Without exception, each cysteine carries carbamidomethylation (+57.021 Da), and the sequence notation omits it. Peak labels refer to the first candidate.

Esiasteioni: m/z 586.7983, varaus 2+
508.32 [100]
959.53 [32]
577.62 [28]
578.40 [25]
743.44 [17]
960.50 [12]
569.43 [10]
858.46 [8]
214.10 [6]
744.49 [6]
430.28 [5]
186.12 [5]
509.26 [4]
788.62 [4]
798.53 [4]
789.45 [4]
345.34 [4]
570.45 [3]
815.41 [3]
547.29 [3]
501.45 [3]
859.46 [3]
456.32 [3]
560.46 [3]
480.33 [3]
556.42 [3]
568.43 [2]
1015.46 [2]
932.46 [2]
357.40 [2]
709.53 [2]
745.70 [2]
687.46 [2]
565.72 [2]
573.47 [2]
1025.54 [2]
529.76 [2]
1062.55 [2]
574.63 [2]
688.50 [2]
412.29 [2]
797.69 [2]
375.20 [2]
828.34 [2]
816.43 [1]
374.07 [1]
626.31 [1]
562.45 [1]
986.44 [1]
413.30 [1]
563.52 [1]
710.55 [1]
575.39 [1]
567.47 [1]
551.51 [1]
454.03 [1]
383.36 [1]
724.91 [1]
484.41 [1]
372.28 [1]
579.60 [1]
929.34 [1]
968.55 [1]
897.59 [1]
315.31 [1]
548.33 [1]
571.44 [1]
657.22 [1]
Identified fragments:
959.53  y9
577.62  parent-H2O 2+
743.44  y7
960.50  y9 M+1
858.46  y8
214.10  b2
744.49  y7 M+1
430.28  b4
186.12  a2
798.53  b8
547.29  y5
859.46  y8 M+1
480.33  y9 2+
357.40  y3-H2O
548.33  y5 M+1
Assignment: NVTDPVGDVTR [99%]
Molecular formula: C48H81N15O19
Precursor error: -1.1 ppm
Explained intensity: 37%
Bonds covered: 5 of 10
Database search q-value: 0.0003
Protein match: FAS-associated factor 2-B (CGI_10013075, K1Q3W9)
Residues: 208-218

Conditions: Organism of origin: Magallana gigas. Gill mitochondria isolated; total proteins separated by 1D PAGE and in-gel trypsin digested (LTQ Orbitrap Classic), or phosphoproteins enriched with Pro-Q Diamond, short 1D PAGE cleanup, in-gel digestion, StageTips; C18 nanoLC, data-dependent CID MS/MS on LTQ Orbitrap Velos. The proteins underwent trypsin digestion. Frag. method: CID. Fragments were measured at unit resolution, so match them within 0.5 m/z.